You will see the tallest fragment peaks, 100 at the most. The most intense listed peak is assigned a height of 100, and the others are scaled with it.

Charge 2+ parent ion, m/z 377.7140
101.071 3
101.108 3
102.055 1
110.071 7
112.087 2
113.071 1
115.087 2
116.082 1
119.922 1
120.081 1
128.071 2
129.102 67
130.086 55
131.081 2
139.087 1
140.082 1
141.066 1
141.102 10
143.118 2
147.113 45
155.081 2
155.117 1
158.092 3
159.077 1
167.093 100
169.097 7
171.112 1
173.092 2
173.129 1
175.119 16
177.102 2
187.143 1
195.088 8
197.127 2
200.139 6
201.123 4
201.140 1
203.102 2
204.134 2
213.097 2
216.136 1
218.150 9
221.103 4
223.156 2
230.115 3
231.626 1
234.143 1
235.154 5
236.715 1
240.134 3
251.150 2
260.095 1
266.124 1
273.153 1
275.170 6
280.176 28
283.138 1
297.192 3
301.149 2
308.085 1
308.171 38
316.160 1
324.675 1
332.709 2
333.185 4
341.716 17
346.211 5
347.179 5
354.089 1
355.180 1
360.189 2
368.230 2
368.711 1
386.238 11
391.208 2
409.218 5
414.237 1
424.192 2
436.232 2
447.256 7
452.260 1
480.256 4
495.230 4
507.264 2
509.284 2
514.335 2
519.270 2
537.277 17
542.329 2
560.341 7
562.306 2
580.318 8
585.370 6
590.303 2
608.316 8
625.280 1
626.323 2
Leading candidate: (cam)-HITAGAK (0.45); H(cam)ITAGAK (0.40)
These differ only in where the modification sits.
Neutral mass: 753.413 Da
Peak labels (best match):
m/z 147.113: y1
m/z 218.150: y2
m/z 275.170: y3
m/z 346.211: y4
m/z 447.256: y5
m/z 560.341: y6
m/z 195.088: b1
m/z 308.171: b2
m/z 409.218: b3
m/z 480.256: b4
m/z 537.277: b5
m/z 608.316: b6
m/z 129.102: y1-H2O
m/z 130.086: y1-NH3
m/z 200.139: y2-H2O
m/z 201.123: y2-NH3
m/z 542.329: y6-H2O
m/z 391.208: b3-H2O
m/z 231.626: b4-H2O++
m/z 519.270: b5-H2O
m/z 590.303: b6-H2O
m/z 167.093: a1
m/z 280.176: a2
m/z 452.260: a4
m/z 509.284: a5
m/z 580.318: a6
m/z 368.711: parent-H2O++
m/z 155.081: int. TA-H2O
m/z 173.092: int. TA
m/z 230.115: int. TAG
m/z 301.149: int. TAGA
m/z 101.108: imm(K)
m/z 110.071: imm(H)
m/z 201.140: y2-H2O isotope

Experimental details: Digestion enzyme: trypsin. Peptides were fragmented with HCD and the spectra were recorded on Q Exactive HF.